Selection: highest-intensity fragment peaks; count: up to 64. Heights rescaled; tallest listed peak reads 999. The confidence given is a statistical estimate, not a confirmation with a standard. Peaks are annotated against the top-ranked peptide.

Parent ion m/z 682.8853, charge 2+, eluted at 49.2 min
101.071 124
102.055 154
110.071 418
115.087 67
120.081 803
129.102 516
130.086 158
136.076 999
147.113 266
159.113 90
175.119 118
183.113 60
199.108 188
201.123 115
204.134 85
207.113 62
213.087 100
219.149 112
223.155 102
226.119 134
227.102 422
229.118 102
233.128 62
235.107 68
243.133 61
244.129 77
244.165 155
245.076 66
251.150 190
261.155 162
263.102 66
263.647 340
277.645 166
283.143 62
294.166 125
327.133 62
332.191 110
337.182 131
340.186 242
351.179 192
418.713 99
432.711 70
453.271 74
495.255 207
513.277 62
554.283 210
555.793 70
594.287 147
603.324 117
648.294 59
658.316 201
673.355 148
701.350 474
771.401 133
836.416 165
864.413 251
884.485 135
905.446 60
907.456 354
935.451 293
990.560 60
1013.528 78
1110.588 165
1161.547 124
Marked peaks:
147.113	y1
990.560	y8
129.102	y1-18
130.086	y1-17
219.149	a2
101.071	imm(Q)
102.055	imm(E)
120.081	imm(F)
Hits:
1. VFQQQLEVFVK | 60%
Precursor neutral mass: 1363.756 Da
Looks chimeric with: RHPYFYAPELLYYANK/3 at m/z 682.34, with y2 261.155, b2 294.166, y3 332.191, y4 495.255, b4 554.283, y5 658.316, b5 701.350, y6 771.401, b6 864.413, y7 884.485, b7 935.451, y8 1013.528, y9 1110.588, b9 1161.547

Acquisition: enzyme=trypsin. Spectra from Q Exactive HF-X.